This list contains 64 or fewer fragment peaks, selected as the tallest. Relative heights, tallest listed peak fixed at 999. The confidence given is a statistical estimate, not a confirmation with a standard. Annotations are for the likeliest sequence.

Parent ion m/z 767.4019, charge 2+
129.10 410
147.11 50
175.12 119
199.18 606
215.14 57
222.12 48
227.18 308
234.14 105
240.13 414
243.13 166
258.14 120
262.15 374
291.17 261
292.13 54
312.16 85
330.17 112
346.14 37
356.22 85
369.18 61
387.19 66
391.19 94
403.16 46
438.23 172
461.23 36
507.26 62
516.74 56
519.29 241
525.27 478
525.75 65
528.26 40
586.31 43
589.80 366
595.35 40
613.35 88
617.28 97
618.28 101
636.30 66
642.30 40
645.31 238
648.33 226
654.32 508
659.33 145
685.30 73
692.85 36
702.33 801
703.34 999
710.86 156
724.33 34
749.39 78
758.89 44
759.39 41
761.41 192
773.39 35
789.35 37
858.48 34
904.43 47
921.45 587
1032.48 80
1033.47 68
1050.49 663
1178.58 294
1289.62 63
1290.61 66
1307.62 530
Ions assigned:
175.12  y1
262.15  y2
391.19  y3
519.29  y4
648.33  y5
761.41  y6
921.45  y7
461.23  y7(2+)
1050.49  y8
525.75  y8(2+)
1178.58  y9
589.80  y9(2+)
1307.62  y10
654.32  y10(2+)
710.86  y11(2+)
227.18  b2
356.22  b3
613.35  b5
773.39  b6
1032.48  y8-H2O
1033.47  y8-NH3
516.74  y8-H2O(2+)
1289.62  y10-H2O
645.31  y10-H2O(2+)
595.35  b5-H2O
199.18  a2
758.89  p-NH3(2+)
215.14  internal IE-CO
240.13  internal EK-H2O
243.13  internal IE
258.14  internal EK
369.18  internal EKE-H2O
387.19  internal EKE
403.16  internal EC(cam)L
Peptide matches:
- LIEKEC(cam)LEKESR - firm
PTMs: carbamidomethylation on C6
Error: +1.6 ppm
Stretches of unproven order: none

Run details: This sample is of Homo sapiens origin. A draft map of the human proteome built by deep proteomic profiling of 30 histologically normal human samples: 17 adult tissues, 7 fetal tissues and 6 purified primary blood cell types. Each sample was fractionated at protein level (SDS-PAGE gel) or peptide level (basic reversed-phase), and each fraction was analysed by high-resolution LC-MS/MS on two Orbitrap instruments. Digest: trypsin. MS2 fragmentation method: HCD.